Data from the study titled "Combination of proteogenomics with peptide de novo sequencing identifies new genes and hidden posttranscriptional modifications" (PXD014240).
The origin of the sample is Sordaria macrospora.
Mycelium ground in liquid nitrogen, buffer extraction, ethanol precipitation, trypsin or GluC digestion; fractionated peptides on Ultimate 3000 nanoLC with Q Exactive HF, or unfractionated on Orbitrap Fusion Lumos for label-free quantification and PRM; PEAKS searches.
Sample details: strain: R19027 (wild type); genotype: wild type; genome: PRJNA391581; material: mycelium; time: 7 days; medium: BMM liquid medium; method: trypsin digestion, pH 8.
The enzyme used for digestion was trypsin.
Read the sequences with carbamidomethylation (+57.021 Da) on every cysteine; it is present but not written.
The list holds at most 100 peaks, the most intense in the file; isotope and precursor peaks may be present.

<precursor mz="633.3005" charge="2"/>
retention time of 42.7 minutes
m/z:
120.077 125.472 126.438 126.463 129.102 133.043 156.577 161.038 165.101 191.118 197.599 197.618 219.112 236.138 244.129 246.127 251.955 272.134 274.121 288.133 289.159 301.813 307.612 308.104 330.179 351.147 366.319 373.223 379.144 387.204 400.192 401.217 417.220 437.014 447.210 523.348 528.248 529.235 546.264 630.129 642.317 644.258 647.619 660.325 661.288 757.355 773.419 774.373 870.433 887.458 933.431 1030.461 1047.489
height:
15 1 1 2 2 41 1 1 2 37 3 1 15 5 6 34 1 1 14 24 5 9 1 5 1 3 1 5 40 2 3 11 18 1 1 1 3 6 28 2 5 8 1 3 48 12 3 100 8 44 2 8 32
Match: AFCILDEQRN, 0.99
Modifications: only the fixed ones | Molecular formula: C53H84N16O18S | Precursor mass error: -0.5 ppm | Bond coverage: 7 of 9 | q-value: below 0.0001 | Protein: Mannose-6-phosphate isomerase (SMACR_06928, A0A8S8ZS65) | Organism: Sordaria macrospora | Order not fixed by the main ion series: A1-F2, R9-N10
Labelled peaks: [(774.373, "y6"), (661.288, "y5"), (887.458, "y7"), (133.043, "imm C(cam)"), (379.144, "b3"), (191.118, "a2"), (246.127, "internal CI-CO"), (1047.489, "y8"), (546.264, "y4"), (417.220, "y3"), (219.112, "b2"), (274.121, "internal CI"), (757.355, "y6-NH3"), (644.258, "y5-NH3"), (870.433, "y7-NH3"), (1030.461, "y8-NH3"), (529.235, "y4-NH3"), (289.159, "y2"), (308.104, "internal FC"), (528.248, "y4-H2O"), (400.192, "y3-NH3"), (351.147, "a3"), (387.204, "internal CIL"), (272.134, "y2-NH3")]